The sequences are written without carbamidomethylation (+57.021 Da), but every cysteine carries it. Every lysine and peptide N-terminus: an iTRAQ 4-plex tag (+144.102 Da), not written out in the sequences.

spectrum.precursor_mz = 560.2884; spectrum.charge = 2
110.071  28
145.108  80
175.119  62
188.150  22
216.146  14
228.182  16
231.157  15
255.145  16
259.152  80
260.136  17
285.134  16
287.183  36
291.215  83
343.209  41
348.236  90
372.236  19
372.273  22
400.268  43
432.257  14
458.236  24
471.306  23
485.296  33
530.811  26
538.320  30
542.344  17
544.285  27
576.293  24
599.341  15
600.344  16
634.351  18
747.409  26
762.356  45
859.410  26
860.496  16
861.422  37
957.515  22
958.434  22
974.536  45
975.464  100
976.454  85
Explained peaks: 145.11 whole tag, 175.12 y1, 231.16 a1, 259.15 b1, 544.29 b4, 576.29 y4, 762.36 y6, 861.42 y7
Proposed peptide: NVGELCQR
How sure: near certain
Close rivals: none close
PTMs: only the fixed ones; Chemical formula: C42[13C]3H78N15[15N]O15S; Calculated mass: 1118.5624 Da; Backbone bonds with an ion: 4 of 7; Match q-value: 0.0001; Protein: Prenylated Rab acceptor protein 1 (Rabac1, Q9Z0S9); Order taken from the database: G3-E4, L5-Q7

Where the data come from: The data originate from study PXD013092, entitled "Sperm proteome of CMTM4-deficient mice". This sample is of Mus musculus origin. Pooled sperm proteins reduced with DTT, alkylated with iodoacetamide, trypsin digested overnight, iTRAQ labelled; analysed on a Q Exactive. Sample details: material: sperm; itraq mix: Cmtm4 knockout and wild type. Proteins were subjected to digestion with trypsin. The experiment used Q Exactive as its mass spectrometer.